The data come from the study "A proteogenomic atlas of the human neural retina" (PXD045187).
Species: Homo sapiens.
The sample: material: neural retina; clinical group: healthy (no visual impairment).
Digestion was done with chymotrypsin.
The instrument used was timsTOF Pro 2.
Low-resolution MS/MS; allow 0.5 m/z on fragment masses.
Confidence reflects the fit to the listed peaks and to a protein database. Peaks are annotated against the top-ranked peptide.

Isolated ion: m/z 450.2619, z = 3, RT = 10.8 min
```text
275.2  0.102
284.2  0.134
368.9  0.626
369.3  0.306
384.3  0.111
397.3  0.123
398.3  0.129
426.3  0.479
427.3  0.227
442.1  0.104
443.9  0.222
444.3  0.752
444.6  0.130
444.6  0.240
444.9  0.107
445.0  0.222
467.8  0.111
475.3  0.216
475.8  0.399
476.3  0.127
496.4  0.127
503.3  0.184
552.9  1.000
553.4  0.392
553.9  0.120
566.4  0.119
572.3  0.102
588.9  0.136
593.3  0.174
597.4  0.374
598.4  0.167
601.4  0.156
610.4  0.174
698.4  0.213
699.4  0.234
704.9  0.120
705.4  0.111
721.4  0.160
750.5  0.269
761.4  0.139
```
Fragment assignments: 284.2 y2 | 426.3 y4 | 552.9 y10(2+) | 368.9 y10(3+) | 597.4 b11(2+) | 593.3 b5-H2O or y6-NH3 | 610.4 y6 or y11(2+) | 444.3 precursor-H2O(3+)
Likeliest peptide: EDPRIKAIAAKH
Reliability: 99%
PTMs: none; Formula: C59H101N19O17; Calculated mass: 1347.7623 Da; Error: +1.2 ppm; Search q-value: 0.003; Protein match: Aldo-keto reductase family 1 member B1 (AKR1B1, P15121); Taxon: Homo sapiens; Precursor neutral mass: 1347.764 Da; Termini: one end was not made by the enzyme; Order not shown by the fragments: E1-D2, P3-I8